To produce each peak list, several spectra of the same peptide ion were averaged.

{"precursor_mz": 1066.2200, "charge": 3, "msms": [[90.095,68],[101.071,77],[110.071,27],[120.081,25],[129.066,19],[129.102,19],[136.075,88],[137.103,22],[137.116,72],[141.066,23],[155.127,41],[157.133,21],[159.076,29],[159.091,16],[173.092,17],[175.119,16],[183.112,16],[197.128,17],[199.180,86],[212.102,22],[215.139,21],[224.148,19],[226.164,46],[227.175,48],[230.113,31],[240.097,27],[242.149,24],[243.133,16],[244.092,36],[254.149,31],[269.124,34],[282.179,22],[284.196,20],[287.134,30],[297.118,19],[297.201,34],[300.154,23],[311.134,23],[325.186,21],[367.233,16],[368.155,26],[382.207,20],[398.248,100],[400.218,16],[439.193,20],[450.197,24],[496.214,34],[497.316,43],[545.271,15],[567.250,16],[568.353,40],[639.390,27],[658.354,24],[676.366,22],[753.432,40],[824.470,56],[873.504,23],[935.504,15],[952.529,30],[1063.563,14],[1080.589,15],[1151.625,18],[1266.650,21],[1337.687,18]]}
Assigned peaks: 155.13 is y_1 +K(+8.01) | 226.16 is y_2 +A | 297.20 is y_3 +A | 398.25 is y_4 +T | 497.32 is y_5 +V | 568.35 is y_6 +A | 639.39 is y_7 +A | 753.43 is y_8 +N | 824.47 is y_9 +A | 952.53 is y_10 +Q | 1080.59 is y_11 +Q | 1151.63 is y_12 +A | 1266.65 is y_13 +D | 1337.69 is y_14 +A | 227.18 is b_2 +LL | 284.20 is b_3 +G | 676.37 is b_6 +TQY | 137.12 is y_1-18 | 935.50 is y_10-17 | 1063.56 is y_11-17 | 367.23 is b_4-18 | 658.35 is b_6-18 | 199.18 is a_2 | 141.07 is GT-18 internal | 159.08 is GT internal | 173.09 is TA internal | 212.10 is TQ-18 internal | 224.15 is SK(+8.01) internal | 230.11 is TQ internal | 242.15 is AAV internal | 244.09 is DQ internal | 269.12 is GTQ-18 internal | 287.13 is GTQ internal | 300.15 is LAD internal | 400.22 is LGTQ internal | 450.20 is GTQY internal | 101.07 is Imm-Q | 136.08 is Imm-Y
Potential peptides:
#1 LLGTQYISK(+8.01)QEYDQALADAQQANAAVTAAK(+8.01) | 99%
Share of listed intensity explained: 69%
Protein: Multidrug efflux pump subunit AcrA (acrA, P0AE06)
Residues: 132-161
Species: Escherichia coli
Order not shown by the fragments: T4-Y6, I7-L16

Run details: The sample under study is from Escherichia coli. Fragment ions were generated by HCD.